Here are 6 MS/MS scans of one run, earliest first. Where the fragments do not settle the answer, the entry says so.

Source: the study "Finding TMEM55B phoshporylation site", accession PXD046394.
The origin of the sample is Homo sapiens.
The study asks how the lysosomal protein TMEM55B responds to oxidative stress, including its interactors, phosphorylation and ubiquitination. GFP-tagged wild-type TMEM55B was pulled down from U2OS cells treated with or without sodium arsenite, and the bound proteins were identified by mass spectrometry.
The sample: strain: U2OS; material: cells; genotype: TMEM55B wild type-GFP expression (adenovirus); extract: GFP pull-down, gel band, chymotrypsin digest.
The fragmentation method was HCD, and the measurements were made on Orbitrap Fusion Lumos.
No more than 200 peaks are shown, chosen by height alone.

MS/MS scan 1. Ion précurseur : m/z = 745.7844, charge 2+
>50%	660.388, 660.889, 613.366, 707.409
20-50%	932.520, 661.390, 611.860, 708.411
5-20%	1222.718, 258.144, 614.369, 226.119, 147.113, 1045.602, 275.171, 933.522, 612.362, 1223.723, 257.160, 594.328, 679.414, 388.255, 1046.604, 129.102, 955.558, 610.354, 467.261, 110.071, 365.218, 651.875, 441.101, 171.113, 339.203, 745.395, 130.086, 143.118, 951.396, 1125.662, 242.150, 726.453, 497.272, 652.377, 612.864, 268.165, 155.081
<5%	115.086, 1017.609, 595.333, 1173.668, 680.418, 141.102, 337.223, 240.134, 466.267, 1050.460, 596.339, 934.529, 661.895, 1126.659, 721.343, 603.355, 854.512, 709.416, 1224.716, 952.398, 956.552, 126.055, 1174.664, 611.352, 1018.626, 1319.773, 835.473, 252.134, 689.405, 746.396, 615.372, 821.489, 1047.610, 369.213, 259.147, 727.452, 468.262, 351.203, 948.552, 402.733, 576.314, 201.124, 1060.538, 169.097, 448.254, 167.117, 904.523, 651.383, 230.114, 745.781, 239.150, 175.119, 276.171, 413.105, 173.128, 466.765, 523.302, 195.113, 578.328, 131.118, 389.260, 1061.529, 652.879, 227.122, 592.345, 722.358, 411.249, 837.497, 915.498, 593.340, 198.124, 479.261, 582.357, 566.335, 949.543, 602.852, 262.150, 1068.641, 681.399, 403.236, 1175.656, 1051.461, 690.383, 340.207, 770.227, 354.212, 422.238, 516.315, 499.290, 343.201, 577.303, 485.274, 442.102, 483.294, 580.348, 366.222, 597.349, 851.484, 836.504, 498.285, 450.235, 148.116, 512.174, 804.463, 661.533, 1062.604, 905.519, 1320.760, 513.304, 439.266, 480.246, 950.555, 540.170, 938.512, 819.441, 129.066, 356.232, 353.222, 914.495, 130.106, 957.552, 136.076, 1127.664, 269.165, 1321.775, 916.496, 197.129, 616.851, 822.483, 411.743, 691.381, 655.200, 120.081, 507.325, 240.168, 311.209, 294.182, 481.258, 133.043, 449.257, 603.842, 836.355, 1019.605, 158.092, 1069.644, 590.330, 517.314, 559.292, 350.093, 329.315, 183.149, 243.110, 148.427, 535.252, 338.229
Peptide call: unknown
Measured neutral mass: 1489.554 Da

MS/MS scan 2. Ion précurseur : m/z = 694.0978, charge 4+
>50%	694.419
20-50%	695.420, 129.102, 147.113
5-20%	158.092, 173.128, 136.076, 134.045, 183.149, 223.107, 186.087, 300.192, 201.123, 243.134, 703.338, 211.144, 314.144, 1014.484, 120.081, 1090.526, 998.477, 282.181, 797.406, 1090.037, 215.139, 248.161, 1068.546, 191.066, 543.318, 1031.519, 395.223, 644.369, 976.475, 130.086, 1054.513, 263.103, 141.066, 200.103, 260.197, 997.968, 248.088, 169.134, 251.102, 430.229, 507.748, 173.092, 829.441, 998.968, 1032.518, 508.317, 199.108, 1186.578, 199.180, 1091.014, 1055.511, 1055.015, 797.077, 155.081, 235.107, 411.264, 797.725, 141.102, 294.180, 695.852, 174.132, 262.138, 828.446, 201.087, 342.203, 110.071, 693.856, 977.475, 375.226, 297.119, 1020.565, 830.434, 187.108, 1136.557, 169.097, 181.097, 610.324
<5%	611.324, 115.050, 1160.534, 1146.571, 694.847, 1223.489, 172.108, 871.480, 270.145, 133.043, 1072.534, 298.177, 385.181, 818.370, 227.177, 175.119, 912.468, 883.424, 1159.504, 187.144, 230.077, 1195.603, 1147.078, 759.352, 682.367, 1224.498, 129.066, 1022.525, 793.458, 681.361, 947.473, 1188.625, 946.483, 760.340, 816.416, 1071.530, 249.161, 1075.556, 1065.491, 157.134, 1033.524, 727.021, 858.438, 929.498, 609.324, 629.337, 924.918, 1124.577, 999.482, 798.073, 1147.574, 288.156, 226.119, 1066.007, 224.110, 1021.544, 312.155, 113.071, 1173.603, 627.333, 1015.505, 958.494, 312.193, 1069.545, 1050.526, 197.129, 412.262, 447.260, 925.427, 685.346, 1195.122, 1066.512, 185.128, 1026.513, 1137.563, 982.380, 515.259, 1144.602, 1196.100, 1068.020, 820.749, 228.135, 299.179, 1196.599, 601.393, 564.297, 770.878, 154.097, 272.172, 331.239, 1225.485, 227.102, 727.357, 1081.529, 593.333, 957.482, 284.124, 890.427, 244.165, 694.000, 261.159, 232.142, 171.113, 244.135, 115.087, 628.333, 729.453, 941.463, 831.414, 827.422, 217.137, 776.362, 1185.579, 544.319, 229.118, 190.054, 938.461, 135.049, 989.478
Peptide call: NAQAPLALTESHLATLASSSQSPEAIK with a calcium ion in place of two protons (+37.947 Da) (unlocalised) [weak, 40%]; alternatively none of these [weak, 60%]
Measured neutral mass: 2772.362 Da
Ion assignments: y1-H2O+ = 129.102, y1+ = 147.113, a2+ = 158.092, b2+ = 186.087, y20+++ = 703.338, b3+ = 314.144, y19++ isotope = 998.477, int. APL = 282.181, y23+++ isotope = 797.406, y21++ = 1090.037, y1-NH3+ = 130.086, y20++ = 1054.513, y2+ = 260.197, y19++ = 997.968, y8++ = 430.229, y23-NH3++ = 1186.578, y20++ 2nd isotope = 1055.511, y20++ isotope = 1055.015, y23+++ = 797.077, immonium H = 110.071, b3-NH3+ = 297.119, y22++ = 1146.571, b4+ = 385.181, y22++ isotope = 1147.078, y9+ = 946.483, y21+++ = 727.021, y12++ = 609.324, y22++ 2nd isotope = 1147.574, y6-NH3+ = 627.333, y10-H2O+ = 1015.505, y24+++ = 820.749, y21+++ isotope = 727.357, y21-NH3++ = 1081.529, y6-NH3+ isotope = 628.333

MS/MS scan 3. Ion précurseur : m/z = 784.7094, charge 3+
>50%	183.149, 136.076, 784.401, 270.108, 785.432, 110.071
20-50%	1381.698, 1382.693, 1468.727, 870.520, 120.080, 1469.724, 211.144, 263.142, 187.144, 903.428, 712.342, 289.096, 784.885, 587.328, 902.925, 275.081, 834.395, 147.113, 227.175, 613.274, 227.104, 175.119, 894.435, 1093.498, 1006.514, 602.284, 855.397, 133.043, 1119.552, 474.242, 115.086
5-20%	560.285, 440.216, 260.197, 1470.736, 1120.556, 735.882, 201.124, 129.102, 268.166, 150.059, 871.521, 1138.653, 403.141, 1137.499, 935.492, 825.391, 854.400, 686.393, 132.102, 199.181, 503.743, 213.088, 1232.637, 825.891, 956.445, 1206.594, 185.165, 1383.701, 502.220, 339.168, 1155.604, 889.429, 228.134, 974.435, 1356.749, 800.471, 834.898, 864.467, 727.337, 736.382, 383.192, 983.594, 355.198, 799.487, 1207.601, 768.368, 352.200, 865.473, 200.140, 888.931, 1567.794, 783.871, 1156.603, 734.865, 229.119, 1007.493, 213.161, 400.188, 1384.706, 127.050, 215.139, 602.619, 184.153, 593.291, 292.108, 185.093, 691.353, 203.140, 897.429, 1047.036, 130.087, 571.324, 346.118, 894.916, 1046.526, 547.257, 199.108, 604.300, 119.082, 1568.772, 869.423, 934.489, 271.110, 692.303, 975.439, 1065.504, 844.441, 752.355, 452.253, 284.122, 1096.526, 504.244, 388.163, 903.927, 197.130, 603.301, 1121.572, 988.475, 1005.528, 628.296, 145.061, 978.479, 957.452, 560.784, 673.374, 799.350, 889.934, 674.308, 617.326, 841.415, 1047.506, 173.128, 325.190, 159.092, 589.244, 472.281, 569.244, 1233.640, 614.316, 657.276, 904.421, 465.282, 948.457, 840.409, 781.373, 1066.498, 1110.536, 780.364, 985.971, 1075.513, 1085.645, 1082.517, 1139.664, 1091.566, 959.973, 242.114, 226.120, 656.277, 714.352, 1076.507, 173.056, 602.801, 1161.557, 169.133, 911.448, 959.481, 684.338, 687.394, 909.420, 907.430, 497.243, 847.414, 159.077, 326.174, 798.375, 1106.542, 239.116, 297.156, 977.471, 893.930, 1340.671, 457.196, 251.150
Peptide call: GDPLGGC(+57.02)QVSPEGYAHLTHLLM [strong, 90%]
Calculated monoisotopic mass: 2351.1038 Da; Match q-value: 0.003; Measured neutral mass: 2351.106 Da; Order not fixed by the main ion series: G1-D2, P11-E12, G13-A15, H16-L20
Ion assignments: immonium Y = 136.076, b3+ = 270.108, immonium H = 110.071, y12+ = 1381.698, y12+ isotope = 1382.693, y13+ = 1468.727, y13+ isotope = 1469.724, y2+ = 263.142, int. GGC(+57.02) = 275.081, int. PLGGC(+57.02)Q = 613.274, immonium C(cam) = 133.043, b5+ = 440.216, y13+ 2nd isotope = 1470.736, int. PLG = 268.166, y1+ = 150.059, int. GGC(+57.02)Q = 403.141, y12+ 2nd isotope = 1383.701, y10+ = 1155.604, int. LGG = 228.134, y7+ = 864.467, b4+ = 383.192, a4+ = 355.198, int. HLT = 352.200, y7+ isotope = 865.473, y14+ = 1567.794, y10+ isotope = 1156.603, y13++ = 734.865, y12+ 3rd isotope = 1384.706, y12++ = 691.353, int. GC(+57.02)Q = 346.118, b3+ isotope = 271.110, int. PEG = 284.122, int. C(+57.02)QV = 388.163, a2+ = 145.061, int. PLGG = 325.190, b7+ = 657.276, int. LTHL = 465.282, y17-NH3++ = 948.457, a3+ = 242.114, b2+ = 173.056, b6+ = 497.243

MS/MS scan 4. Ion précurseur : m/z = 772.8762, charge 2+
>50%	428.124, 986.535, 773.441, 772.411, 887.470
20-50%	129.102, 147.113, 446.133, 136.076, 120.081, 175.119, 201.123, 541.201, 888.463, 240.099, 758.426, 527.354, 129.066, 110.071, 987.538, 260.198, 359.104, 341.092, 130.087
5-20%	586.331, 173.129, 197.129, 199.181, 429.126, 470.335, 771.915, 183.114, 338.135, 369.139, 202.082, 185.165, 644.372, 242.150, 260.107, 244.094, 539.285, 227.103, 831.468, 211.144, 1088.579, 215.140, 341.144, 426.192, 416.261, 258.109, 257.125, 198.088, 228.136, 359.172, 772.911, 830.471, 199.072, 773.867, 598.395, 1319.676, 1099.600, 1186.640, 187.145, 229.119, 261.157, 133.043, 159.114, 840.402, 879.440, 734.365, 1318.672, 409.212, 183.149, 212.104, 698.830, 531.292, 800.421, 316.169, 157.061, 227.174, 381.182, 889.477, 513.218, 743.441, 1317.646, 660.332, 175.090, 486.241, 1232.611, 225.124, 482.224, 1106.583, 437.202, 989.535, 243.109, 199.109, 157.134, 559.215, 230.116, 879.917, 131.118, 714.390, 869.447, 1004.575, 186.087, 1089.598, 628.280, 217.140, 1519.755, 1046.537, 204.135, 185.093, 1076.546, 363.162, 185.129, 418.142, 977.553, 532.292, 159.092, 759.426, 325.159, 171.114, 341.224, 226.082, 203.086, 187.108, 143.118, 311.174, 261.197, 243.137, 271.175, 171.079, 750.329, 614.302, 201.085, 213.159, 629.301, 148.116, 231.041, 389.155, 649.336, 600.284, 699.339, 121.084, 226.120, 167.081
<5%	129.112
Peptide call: C(+39.99)SQSLVEC(+57.02)AGPLLK [moderate, 70%]; alternatively none of these [very weak, 30%]
Measured neutral mass: 1543.738 Da
Ion assignments: b4-H2O+ = 428.124, y9+ = 986.535, y8+ = 887.470, y1-H2O+ = 129.102, y1+ = 147.113, b4+ = 446.133, b5-H2O+ = 541.201, y7+ = 758.426, y5+ = 527.354, y9+ isotope = 987.538, y2+ = 260.198, b3+ = 359.104, b3-H2O+ = 341.092, y1-NH3+ = 130.087, b4-H2O+ isotope = 429.126, y4+ = 470.335, y6+ = 598.395, y10+ = 1099.600, y11+ = 1186.640, immonium C(cam) = 133.043, b5+ = 559.215, y8-H2O+ = 869.447, a4+ = 418.142, y7+ isotope = 759.426, y1+ isotope = 148.116, b2+ = 231.041, y12-NH3++ = 649.336, int. AGP = 226.120

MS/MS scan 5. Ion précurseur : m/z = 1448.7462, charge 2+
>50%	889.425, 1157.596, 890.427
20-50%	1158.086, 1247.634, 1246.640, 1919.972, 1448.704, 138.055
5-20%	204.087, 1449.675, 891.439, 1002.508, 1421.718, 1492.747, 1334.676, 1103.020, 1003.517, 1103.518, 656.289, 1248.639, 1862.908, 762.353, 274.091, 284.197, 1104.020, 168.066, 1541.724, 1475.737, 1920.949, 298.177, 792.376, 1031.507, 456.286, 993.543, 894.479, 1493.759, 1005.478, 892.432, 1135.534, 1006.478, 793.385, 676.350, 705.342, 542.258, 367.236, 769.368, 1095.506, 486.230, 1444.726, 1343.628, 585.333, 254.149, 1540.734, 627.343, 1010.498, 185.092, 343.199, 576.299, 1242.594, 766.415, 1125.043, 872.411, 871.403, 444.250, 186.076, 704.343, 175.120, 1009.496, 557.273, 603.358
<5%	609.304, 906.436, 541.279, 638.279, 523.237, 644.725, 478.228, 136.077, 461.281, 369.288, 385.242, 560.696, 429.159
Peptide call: LLGLTAFGTTSSATVNNPFLPSEDQVSK at M+2 [strong, 90%]
Calculated monoisotopic mass: 2893.4709 Da; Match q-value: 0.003; Measured neutral mass: 2895.478 Da (M+2 peak); Order not fixed by the main ion series: L4-T10, S11-N17, P18-F19, Q25-K28
Ion assignments: y8+ = 889.425, y8+ isotope = 890.427, y11+ isotope = 1247.634, y11+ = 1246.640, y18+ = 1919.972, y9+ = 1002.508, y26++ = 1334.676, y9+ isotope = 1003.517, int. PSEDQV = 656.289, y11+ 2nd isotope = 1248.639, b3+ = 284.197, int. LPS = 298.177, y7+ = 792.376, y7+ isotope = 793.385, y6+ = 705.342, y12-NH3+ = 1343.628, int. GLTA = 343.199, y5+ = 576.299, y8-NH3+ = 872.411, y8-H2O+ = 871.403, y4-NH3+ = 444.250, y4+ = 461.281

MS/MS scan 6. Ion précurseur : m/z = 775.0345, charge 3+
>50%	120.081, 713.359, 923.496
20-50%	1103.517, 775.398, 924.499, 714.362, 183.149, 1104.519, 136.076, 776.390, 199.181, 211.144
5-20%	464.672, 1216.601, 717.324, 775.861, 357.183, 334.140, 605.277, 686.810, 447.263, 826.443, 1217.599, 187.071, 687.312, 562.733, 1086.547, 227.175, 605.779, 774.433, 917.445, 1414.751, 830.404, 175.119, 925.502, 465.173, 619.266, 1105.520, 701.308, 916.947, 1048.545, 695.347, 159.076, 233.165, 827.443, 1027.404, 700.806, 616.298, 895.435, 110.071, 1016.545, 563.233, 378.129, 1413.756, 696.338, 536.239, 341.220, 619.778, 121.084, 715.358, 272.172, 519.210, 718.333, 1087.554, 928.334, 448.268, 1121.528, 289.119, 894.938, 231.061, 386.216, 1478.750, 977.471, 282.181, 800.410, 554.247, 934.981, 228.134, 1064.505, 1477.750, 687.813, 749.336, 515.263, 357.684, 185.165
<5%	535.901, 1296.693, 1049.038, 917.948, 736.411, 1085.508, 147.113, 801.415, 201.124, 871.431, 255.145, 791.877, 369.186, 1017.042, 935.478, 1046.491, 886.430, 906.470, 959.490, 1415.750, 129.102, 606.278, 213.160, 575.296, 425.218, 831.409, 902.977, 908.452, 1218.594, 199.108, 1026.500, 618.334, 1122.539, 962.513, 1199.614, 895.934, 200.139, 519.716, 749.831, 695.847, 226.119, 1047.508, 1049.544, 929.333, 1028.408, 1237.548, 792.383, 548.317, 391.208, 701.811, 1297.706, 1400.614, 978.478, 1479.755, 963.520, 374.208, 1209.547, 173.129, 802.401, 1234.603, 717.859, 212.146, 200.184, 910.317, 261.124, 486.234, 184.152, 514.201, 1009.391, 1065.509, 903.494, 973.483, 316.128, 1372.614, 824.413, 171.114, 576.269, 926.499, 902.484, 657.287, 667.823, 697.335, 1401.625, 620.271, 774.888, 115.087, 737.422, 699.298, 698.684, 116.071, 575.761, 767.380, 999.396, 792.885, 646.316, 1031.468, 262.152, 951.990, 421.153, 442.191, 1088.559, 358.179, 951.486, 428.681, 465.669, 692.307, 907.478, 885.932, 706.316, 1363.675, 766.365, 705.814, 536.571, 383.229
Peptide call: DDFLGQVDVPLYPLPTENPR plus a calcium ion in place of two protons (+37.947 Da), site not determined [strong, 90%]
Measured neutral mass: 2322.082 Da
Ion assignments: immonium F = 120.081, y6+ = 713.359, y8+ = 923.496, y8+ isotope = 924.499, y6+ isotope = 714.362, int. PL-CO = 183.149, immonium Y = 136.076, int. PL = 211.144, y6++ = 357.183, y7+ = 826.443, y9+ = 1086.547, y16++ isotope = 917.445, y1+ = 175.119, y8+ 2nd isotope = 925.502, y16++ = 916.947, y6-H2O+ = 695.347, y7+ isotope = 827.443, b9+ = 1027.404, y5+ = 616.298, b3+ = 378.129, y6-NH3+ = 696.338, immonium F isotope = 121.084, y2+ = 272.172, y9+ isotope = 1087.554, b8+ = 928.334, b2+ = 231.061, y3+ = 386.216, int. QV = 228.134, y4+ = 515.263, y6++ isotope = 357.684, y11+ = 1296.693, y16++ 2nd isotope = 917.948, y2-NH3+ = 255.145, y3-NH3+ = 369.186, y8-NH3+ = 906.470, int. PT = 199.108, int. QV-CO = 200.139, b8+ isotope = 929.333, b9+ isotope = 1028.408, b11+ = 1237.548, y11+ isotope = 1297.706, b12+ = 1400.614, int. PLY = 374.208, a11+ = 1209.547, int. PL isotope = 212.146, b8-H2O+ = 910.317, int. YP = 261.124, int. PL-CO isotope = 184.152, b9-H2O+ = 1009.391, y17++ = 973.483, a12+ = 1372.614, y14++ = 824.413, int. LG = 171.114, y8+ 3rd isotope = 926.499, y6-NH3+ isotope = 697.335, b12+ isotope = 1401.625, int. PTEN = 442.191, y9+ 2nd isotope = 1088.559, y8-NH3+ isotope = 907.478, y13-NH3++ = 766.365